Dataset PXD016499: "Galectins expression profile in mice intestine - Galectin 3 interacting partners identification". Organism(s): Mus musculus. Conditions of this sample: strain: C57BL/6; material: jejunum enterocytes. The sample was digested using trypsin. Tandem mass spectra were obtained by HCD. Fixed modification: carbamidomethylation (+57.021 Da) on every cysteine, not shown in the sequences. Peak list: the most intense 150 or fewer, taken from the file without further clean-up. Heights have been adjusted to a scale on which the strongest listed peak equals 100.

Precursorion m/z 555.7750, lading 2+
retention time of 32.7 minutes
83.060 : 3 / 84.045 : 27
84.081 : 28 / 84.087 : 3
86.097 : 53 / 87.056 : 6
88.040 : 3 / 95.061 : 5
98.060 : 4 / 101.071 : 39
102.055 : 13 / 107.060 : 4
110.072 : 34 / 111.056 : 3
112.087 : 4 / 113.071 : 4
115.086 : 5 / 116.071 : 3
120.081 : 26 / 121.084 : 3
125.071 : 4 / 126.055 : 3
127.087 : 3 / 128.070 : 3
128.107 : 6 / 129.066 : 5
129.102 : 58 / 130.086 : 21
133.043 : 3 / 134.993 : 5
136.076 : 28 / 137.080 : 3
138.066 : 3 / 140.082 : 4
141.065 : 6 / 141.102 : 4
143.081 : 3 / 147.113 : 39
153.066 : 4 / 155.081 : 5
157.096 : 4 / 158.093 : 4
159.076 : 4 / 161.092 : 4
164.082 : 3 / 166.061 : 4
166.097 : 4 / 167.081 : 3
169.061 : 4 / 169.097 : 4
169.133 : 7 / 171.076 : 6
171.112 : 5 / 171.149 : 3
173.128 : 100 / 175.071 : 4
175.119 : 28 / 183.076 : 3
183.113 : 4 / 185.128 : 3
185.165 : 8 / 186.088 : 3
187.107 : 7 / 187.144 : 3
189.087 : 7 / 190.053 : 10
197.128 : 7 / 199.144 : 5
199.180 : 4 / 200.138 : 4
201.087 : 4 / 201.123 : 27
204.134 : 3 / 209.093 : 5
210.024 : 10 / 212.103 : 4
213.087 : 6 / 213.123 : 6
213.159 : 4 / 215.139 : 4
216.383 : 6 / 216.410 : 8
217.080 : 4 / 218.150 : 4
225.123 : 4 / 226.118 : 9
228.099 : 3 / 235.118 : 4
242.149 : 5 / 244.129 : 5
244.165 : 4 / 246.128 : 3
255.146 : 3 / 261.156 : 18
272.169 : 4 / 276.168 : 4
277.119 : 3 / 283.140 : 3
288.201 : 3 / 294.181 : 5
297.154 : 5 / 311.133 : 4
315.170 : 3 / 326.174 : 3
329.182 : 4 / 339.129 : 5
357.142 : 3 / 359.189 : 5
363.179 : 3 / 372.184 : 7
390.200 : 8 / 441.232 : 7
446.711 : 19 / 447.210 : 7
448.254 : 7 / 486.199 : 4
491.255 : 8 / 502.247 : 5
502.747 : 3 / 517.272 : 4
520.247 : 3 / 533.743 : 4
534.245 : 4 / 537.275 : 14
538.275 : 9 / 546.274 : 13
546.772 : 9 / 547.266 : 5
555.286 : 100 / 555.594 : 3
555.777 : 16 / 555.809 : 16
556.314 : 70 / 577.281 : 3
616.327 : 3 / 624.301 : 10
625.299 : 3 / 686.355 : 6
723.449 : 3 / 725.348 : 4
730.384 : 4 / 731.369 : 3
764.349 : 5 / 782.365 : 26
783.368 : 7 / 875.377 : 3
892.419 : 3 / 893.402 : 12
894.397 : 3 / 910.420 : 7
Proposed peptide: SLQGTSFENK
Conf.: confident, 99%
Molecular formula: C47H75N13O18 | Explained intensity: 49% | Cleavages seen: 8 of 9 | Precursor neutral mass: 1109.535 Da | Order not shown by the fragments: S1-L2
Peak assignments:
ion	m/z
y1	147.113
y2	261.156
y3	390.200
y4	537.275
y5	624.301
y6	725.348
y6++	363.179
y7	782.365
y8	910.420
b2	201.123
b3	329.182
y1-H2O	129.102
y1-NH3	130.086
y2-NH3	244.129
y3-H2O	372.184
y4-NH3	520.247
y7-H2O	764.349
y8-H2O	892.419
y8-NH3	893.402
y8-H2O++	446.711
b2-H2O	183.113
a2	173.128
p-NH3++	547.266
p++	555.777
int GT-H2O	141.065
int QG-CO	158.093
int GT	159.076
int TS-CO	161.092
int TS-H2O	171.076
int QG	186.088
int TS	189.087
int LQ	242.149
int FE	277.119
immonium E-H2O	84.045
immonium K-NH3	84.081
immonium L/I	86.097
immonium N	87.056
immonium Q	101.071
immonium E	102.055
immonium F	120.081
immonium F isotope	121.084
y8-H2O++ isotope	447.210
y4 isotope	538.275
y5 isotope	625.299
y7 isotope	783.368
y8-NH3 isotope	894.397